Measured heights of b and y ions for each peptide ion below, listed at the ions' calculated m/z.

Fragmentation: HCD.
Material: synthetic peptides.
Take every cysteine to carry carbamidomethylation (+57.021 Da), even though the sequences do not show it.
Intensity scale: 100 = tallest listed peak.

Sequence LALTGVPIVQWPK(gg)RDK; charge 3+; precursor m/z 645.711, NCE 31
```
147.113/2 y1
185.128/32 b2
298.213/6 b3
399.260/3 b4
418.241/2 y3
536.288/1 y7++
555.350/1 b6
585.823/7 y8++
642.365/2 y9++
690.891/100 y10++
740.425/7 y11++
757.432/14 y5
768.936/28 y12++
819.460/35 y13++
876.002/18 y14++
911.520/8 y15++
943.511/9 y6
1071.569/7 y7
1170.638/4 y8
1283.722/1 y9
1380.775/10 y10
```

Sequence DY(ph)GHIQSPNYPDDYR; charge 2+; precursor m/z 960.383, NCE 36
```
175.119/17 y1
338.182/100 y2
416.085/2 b3
453.209/24 y3
553.144/80 b4
568.236/2 y4
665.289/19 y5
666.228/21 b5
752.844/2 y12++
794.287/12 b6
828.352/7 y6
881.319/5 b7
942.395/6 y7
1039.448/39 y8
1126.480/31 y9
1254.539/23 y10
1367.623/17 y11
```

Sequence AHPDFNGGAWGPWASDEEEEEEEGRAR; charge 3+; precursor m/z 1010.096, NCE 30
```
175.119/4 y1
209.103/88 b2
230.143/3 y4++
246.156/2 y2
359.186/1 y6++
421.183/2 b4
423.707/1 y7++
459.279/4 y4
488.228/2 y8++
552.749/2 y9++
568.251/1 b5
681.792/7 y11++
682.294/5 b6
717.364/1 y6
739.316/1 b7
782.822/4 y13++
818.340/3 y14++
846.406/1 y7
867.374/2 b9
959.906/13 y16++
975.449/2 y8
988.417/29 y17++
1053.454/2 b10
1081.457/20 y18++
1116.975/6 y19++
1145.486/9 y20++
1173.997/17 y21++
1231.018/15 y22++
1304.552/24 y23++
1362.066/7 y24++
1362.577/15 y11
1410.592/100 y25++
```

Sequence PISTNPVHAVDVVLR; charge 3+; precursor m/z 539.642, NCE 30
```
175.119/6 y1
211.144/16 b2
298.176/4 b3
387.271/1 y3
423.727/9 b8++
454.769/27 y8++
459.246/7 b9++
486.340/13 y4
504.303/1 y9++
513.267/15 b5
552.830/27 y10++
566.293/2 b11++
601.367/12 y5
609.851/11 y11++
660.375/10 y12++
700.435/17 y6
703.891/100 y13++
709.388/6 b7
760.433/29 y14++
771.472/31 y7
908.531/37 y8
1007.600/4 y9
1104.652/10 y10
```

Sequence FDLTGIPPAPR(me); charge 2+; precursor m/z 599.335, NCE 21
```
263.103/3 b2
276.169/2 y5++
286.187/1 y2
376.187/4 b3
454.277/2 y4
468.287/2 y9++
477.234/5 b4
534.256/7 b5
551.330/100 y5
647.340/35 b6
664.414/3 y6
721.436/12 y7
822.483/7 y8
935.567/1 y9
```

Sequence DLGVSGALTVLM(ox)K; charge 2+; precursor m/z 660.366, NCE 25
```
147.113/5 y1
229.118/21 b2
286.140/66 b3
294.148/8 y2
385.208/37 b4
407.232/13 y3
468.265/5 y9++
472.240/13 b5
506.301/9 y4
517.799/4 y10++
529.262/2 b6
546.310/11 y11++
600.299/8 b7
602.852/2 y12++
607.348/15 y5
713.383/5 b8
720.432/15 y6
791.470/7 y7
814.430/3 b9
848.491/31 y8
913.499/2 b10
935.523/100 y9
1026.583/1 b11
1034.591/5 y10
1091.613/19 y11
1173.618/1 b12
```

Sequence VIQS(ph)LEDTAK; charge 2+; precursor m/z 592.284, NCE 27
```
147.113/32 y1
213.160/84 b2
218.150/11 y2
319.198/31 y3
341.218/23 b3
434.225/44 y4
486.208/100 y8++
542.750/32 y9++
563.267/62 y5
676.351/20 y6
843.350/72 y7
971.408/33 y8
1084.492/12 y9
```

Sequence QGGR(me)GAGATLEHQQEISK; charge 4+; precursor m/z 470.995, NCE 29
```
147.113/39 y1
234.145/82 y2
347.229/22 y3
371.196/3 y9+++
385.699/2 b9++
404.879/7 y10+++
435.227/62 y7++
470.247/8 b5
476.271/12 y4
499.749/37 y8++
556.291/58 y9++
565.964/47 y16+++
575.292/9 b12++
578.955/11 b17+++
584.971/70 y17+++
598.306/15 b7
604.330/32 y5
606.815/100 y10++
639.321/8 b13++
642.333/24 y11++
670.844/54 y12++
732.389/37 y6
767.871/9 b15++
869.448/34 y7
998.490/19 y8
1111.574/4 y9
```

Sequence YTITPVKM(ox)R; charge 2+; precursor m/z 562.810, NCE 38
```
175.119/30 y1
265.118/66 b2
322.154/4 y2
323.689/43 y5++
374.213/23 y6++
378.202/2 b3
430.755/2 y7++
450.249/17 y3
479.250/6 b4
481.279/9 y8++
549.318/15 y4
646.370/100 y5
747.418/47 y6
860.502/21 y7
961.550/6 y8
```